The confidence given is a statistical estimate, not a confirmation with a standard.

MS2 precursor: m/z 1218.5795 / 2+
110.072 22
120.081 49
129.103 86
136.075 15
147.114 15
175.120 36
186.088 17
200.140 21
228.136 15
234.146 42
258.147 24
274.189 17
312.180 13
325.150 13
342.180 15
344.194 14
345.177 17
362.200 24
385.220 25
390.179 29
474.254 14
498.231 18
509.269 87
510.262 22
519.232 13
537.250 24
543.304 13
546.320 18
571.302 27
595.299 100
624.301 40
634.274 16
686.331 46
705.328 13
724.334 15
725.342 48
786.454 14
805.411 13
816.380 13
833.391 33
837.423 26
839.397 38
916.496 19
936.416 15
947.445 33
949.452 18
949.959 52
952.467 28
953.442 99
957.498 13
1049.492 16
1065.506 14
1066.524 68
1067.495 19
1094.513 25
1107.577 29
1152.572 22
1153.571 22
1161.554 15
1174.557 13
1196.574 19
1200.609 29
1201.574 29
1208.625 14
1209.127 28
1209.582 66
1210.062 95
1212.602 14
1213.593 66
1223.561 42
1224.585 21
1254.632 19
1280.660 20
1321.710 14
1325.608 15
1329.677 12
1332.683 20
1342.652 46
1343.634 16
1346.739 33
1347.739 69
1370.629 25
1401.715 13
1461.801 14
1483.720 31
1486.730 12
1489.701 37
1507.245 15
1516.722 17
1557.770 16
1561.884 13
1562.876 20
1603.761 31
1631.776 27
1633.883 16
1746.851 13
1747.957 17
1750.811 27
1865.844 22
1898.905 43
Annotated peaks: 120.081: imm(F); 129.103: y1-H2O; 147.114: y1; 186.088: internal-GQ; 200.140: b2; 228.136: internal-LN; 234.146: y2; 342.180: internal-LNN; 344.194: y3-H2O; 345.177: y3-NH3; 362.200: y3; 385.220: b4; 509.269: y4; 543.304: a5; 571.302: b5; 624.301: y5; 686.331: b6; 725.342: y6; 816.380: b7-NH3; 833.391: b7; 839.397: y7; 936.416: y8-NH3; 947.445: b8; 953.442: y8; 1049.492: y9-NH3; 1066.524: y9; 1094.513: b9; 1174.557: y19-NH3++; 1196.574: y10-NH3; 1209.582: precursor-H2O++; 1210.062: precursor-NH3++; 1213.593: y10; 1223.561: b10; 1325.608: y11-NH3; 1342.652: y11; 1370.629: b11; 1483.720: b12; 1489.701: y12; 1603.761: y13; 1750.811: y14; 1865.844: y15
Potential peptides: {"AKGQWDFNFEFLNNTDFQSK": "99%"}
Modifications: none; Mass error: +10.8 ppm; Bond coverage: 17 of 19; Protein: Porin (DVU_0799, Q72DY0)

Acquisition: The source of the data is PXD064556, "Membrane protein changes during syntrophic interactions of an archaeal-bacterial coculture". The study's record names Nitratidesulfovibrio vulgaris str. Hildenborough and Methanococcus maripaludis S2. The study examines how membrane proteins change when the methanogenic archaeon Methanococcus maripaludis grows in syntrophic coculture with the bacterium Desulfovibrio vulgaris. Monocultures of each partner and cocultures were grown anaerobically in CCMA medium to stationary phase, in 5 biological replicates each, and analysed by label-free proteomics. The sample: material: whole cells; medium: CCMA medium, anaerobic, 37 °C; time: stationary phase. The proteins had been digested by trypsin. The instrument in this experiment was Orbitrap Exploris 480; ions were fragmented by HCD.